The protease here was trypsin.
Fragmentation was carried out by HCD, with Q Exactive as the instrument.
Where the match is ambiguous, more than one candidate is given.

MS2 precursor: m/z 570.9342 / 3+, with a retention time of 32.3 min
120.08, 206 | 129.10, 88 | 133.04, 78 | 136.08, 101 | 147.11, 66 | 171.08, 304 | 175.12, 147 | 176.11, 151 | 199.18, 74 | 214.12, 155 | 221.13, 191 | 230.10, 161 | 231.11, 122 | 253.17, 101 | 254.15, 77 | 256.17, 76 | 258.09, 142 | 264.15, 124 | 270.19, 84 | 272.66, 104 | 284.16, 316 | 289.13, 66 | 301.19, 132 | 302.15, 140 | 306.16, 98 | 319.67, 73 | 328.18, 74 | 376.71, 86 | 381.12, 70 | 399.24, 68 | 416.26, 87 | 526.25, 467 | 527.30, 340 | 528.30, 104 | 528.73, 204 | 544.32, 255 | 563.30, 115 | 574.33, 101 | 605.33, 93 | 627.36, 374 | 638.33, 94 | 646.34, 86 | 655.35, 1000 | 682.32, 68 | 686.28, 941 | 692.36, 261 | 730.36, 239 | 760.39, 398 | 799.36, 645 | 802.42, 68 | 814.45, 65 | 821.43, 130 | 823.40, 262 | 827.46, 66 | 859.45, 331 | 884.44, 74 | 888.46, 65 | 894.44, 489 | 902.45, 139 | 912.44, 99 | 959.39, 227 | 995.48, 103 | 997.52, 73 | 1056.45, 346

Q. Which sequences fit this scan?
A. LREQQPC(cam)LC(cam)GYMR
Match probability: 99%

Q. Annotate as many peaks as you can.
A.
175.12,y(1) +R
306.16,y(2) +M
526.25,y(4) +GY
686.28,y(5) +C(cam)
799.36,y(6) +L
959.39,y(7) +C(cam)
1056.45,y(8) +P
528.73,y(8)^2+
270.19,b(2) +LR
399.24,b(3) +E
264.15,b(4)^2+ +Q
655.35,b(5) +Q
328.18,b(5)^2+
376.71,b(6)^2+ +P
912.44,b(7) +C(cam)
289.13,y(2)-NH3
253.17,b(2)-NH3
638.33,b(5)-NH3
319.67,b(5)-NH3^2+
627.36,a(5)
884.44,a(7)
230.10,internal PC(cam)-CO
258.09,internal PC(cam)
381.12,internal C(cam)GY
133.04,imm(C(cam))
136.08,imm(Y)

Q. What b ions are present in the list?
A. b2, b3, b4, b5, b6 and b7.

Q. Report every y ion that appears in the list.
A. y1, y2, y4, y5, y6, y7 and y8.